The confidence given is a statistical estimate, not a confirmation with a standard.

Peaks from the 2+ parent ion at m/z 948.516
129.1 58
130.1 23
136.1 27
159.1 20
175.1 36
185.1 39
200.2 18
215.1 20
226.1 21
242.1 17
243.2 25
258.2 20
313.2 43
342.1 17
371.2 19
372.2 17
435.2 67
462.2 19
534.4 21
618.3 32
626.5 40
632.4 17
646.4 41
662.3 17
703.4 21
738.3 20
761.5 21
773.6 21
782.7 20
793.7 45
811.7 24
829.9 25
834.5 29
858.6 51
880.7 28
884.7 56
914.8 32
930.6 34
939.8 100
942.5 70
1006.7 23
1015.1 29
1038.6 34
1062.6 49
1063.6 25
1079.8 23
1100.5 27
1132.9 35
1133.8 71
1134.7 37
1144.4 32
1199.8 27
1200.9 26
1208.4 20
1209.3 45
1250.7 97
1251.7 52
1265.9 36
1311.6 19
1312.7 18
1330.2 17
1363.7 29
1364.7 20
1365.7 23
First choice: KFGEAIGMGFPVKVPYR, 0.99
Modified residues: none; Calculated mass: 1895.0128 Da; Matched intensity: 41%; Backbone bonds with an ion: 13 of 16; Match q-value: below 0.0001; Source protein: General transcription factor II-I (Gtf2i, Q9ESZ8); Residues: 879-895; Species: Mus musculus; Precursor neutral mass: 1895.017 Da
Fragment assignments: y1 = 175.1, y3 = 435.2, y4 = 534.4, y5 = 662.3, y6 = 761.5, y7 = 858.6, y9 = 1062.6, y11 = 1250.7, y12 = 1363.7, y14 2+ = 782.7, y16 2+ = 884.7, b4 = 462.2, b6 = 646.4, b7 = 703.4, b8 = 834.5, b10 = 1038.6, b2-H2O = 258.2, parent-H2O 2+ = 939.8, Y immonium = 136.1, y9 M+1 = 1063.6, y11 M+1 = 1251.7, y12 M+1 = 1364.7

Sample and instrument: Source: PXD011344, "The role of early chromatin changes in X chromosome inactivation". The biological source of the sample is Mus musculus. The sample: strain: TX1072 female embryonic stem cell line or derived clone; material: embryonic stem cell nuclear extract; extract: anti-FLAG immunoprecipitation, on-bead digest. Protein digestion was performed with trypsin. Fragment spectra were generated by HCD and measured on Orbitrap Fusion. Fragment masses are of low resolution, good to about 0.5 m/z.